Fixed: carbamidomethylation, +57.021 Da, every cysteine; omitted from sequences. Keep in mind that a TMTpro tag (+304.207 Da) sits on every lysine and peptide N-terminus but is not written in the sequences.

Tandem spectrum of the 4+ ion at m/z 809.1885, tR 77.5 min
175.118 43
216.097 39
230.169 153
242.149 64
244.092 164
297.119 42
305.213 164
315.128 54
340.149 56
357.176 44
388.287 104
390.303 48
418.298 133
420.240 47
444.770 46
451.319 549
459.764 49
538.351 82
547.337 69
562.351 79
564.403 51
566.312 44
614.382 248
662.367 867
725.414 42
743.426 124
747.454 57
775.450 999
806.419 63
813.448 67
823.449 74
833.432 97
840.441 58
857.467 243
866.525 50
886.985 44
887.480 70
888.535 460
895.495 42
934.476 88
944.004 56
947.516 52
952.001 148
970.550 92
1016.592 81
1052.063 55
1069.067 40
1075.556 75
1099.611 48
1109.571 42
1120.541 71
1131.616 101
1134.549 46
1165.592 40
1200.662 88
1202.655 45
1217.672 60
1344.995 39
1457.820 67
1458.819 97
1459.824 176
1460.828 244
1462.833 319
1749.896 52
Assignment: LEDLLQDAQDEKEQLNEYK
Probability: 99%
PTMs: only the fixed ones
Backbone bonds with an ion: 13 of 18
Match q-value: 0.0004
Source protein: Plectin (PLEC, Q15149)
Organism: Homo sapiens
Precursor neutral mass: 3232.725 Da
Fragment ions:
175.118 43 none
216.097 39 internal QD-CO
230.169 153 none
242.149 64 internal LQ
244.092 164 internal QD
297.119 42 none
305.213 164 intact tag
315.128 54 internal QDA
340.149 56 none
357.176 44 internal LQD
388.287 104 none
390.303 48 a1
418.298 133 b1
420.240 47 none
444.770 46 none
451.319 549 y1
459.764 49 none
538.351 82 none
547.337 69 b2
562.351 79 internal EK
564.403 51 none
566.312 44 none
614.382 248 y2
662.367 867 b3
725.414 42 y3-H2O
743.426 124 y3
747.454 57 a4
775.450 999 b4
806.419 63 internal DEKE
813.448 67 none
823.449 74 none
833.432 97 none
840.441 58 y4-NH3
857.467 243 y4
866.525 50 none
886.985 44 none
887.480 70 none
888.535 460 b5
895.495 42 none
934.476 88 none
944.004 56 y10-NH3++
947.516 52 none
952.001 148 none
970.550 92 y5
1016.592 81 b6
1052.063 55 y12++
1069.067 40 none
1075.556 75 none
1099.611 48 none
1109.571 42 y13++
1120.541 71 none
1131.616 101 b7
1134.549 46 none
1165.592 40 none
1200.662 88 none
1202.655 45 b8
1217.672 60 none
1344.995 39 none
1457.820 67 none
1458.819 97 none
1459.824 176 none
1460.828 244 none
1462.833 319 none
1749.896 52 none

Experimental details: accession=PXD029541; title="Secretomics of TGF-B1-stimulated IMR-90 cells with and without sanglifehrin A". The sample was taken from Homo sapiens. Conditions of this sample: strain: IMR-90; material: lung fibroblast culture supernatant (secretome); method: TMT multiplexed, Orbitrap Fusion Lumos; extract: tryptic peptides. Proteins were proteolysed with trypsin.